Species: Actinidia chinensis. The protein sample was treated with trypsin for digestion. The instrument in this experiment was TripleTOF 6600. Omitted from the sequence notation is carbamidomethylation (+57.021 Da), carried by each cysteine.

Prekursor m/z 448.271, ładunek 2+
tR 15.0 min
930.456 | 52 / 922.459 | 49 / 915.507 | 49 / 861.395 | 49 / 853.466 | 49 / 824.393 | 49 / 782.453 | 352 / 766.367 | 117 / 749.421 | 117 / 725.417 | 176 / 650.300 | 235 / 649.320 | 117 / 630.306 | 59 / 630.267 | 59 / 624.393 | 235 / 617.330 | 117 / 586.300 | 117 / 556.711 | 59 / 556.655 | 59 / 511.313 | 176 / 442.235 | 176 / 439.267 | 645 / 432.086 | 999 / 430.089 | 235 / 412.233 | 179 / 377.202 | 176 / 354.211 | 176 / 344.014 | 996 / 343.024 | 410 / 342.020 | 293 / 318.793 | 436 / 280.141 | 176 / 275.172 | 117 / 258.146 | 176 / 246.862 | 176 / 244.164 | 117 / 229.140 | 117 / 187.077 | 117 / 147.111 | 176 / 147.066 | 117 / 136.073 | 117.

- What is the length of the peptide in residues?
  Peptide length = 8 residues.

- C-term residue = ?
  Lysine, K.

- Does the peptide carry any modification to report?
  None to report.

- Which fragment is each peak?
  147.111 is y1 +K | 275.172 is y2 +Q | 412.233 is y3 +H | 624.393 is y5 +IV | 725.417 is y6 +T | 782.453 is y7 +G | 749.421 is b7 | 258.146 is y2-NH3 | 354.211 is y6-H2O^2 | 244.164 is a3 | 439.267 is prec-H2O^2

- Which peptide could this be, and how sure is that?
  LGTIVHQK
Match confidence: 99%

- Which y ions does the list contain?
  y1, y2, y3, y5, y6 and y7.

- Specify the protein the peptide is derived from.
  60S ribosomal protein L7a (CEY00_Acc02510, A0A2R6RZ63), residues 226 to 233 (not unique: other genes encoding it, 3).

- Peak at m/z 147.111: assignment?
  m/z 147.111 is identified as y1, representing the last residue (K), charge 1+.